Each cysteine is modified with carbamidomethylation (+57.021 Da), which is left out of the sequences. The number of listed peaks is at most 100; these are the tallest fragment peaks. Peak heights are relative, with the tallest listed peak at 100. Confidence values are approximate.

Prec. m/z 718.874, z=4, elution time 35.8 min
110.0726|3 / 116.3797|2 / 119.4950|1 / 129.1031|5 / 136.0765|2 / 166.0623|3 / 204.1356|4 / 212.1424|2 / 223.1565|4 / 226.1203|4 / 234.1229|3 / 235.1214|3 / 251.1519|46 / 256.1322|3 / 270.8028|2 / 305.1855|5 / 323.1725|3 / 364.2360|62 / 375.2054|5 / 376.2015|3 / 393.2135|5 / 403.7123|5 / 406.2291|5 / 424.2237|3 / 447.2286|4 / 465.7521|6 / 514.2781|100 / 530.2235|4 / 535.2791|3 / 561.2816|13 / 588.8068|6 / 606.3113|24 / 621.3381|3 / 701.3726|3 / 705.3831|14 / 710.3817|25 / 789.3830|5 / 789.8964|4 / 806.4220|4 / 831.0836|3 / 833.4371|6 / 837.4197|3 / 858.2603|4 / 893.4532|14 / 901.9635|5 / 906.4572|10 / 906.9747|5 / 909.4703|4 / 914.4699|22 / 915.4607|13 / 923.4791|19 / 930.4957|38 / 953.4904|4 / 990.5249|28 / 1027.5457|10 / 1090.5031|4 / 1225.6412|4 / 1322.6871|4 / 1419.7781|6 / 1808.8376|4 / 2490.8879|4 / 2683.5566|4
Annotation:
| m/z | ion |
|---|---|
| 110.0726 | H immonium |
| 129.1031 | y1-18 |
| 204.1356 | y2 |
| 223.1565 | a2 |
| 226.1203 | internal PQ |
| 235.1214 | internal PH |
| 251.1519 | b2 |
| 256.1322 | internal SPA |
| 305.1855 | y3 |
| 323.1725 | internal PPQ |
| 364.2360 | b3 |
| 393.2135 | internal PPPT |
| 403.7123 | b8^2+ |
| 406.2291 | y4 |
| 424.2237 | internal TPPQ |
| 447.2286 | b9^2+ |
| 465.7521 | y9^2+ |
| 514.2781 | y10^2+ |
| 530.2235 | internal PGSSNS |
| 535.2791 | y5 |
| 561.2816 | internal PASAPH |
| 606.3113 | y6 |
| 701.3726 | y14-18^2+ |
| 705.3831 | y7 |
| 710.3817 | y14^2+ |
| 789.3830 | b8-17 |
| 806.4220 | b8 |
| 833.4371 | y8 |
| 893.4532 | b9 |
| 906.4572 | y18^2+ |
| 909.4703 | b28^3+ |
| 914.4699 | b19-18^2+ |
| 923.4791 | b19^2+ |
| 930.4957 | y9 |
| 990.5249 | y20^2+ |
| 1027.5457 | y10 |
| 1225.6412 | y12 |
| 1322.6871 | y13 |
| 1419.7781 | y14 |
Candidate sequences:
* LHLPGSSNSPASAPHPPPTPPQVAETTGK (almost certain, 99%)
PTMs: none; Monoisotopic mass: 2871.4515 Da; Intensity explained: 85%; Bonds covered: 18 of 28

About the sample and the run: Organism of origin: Homo sapiens. Ions fragmented via HCD.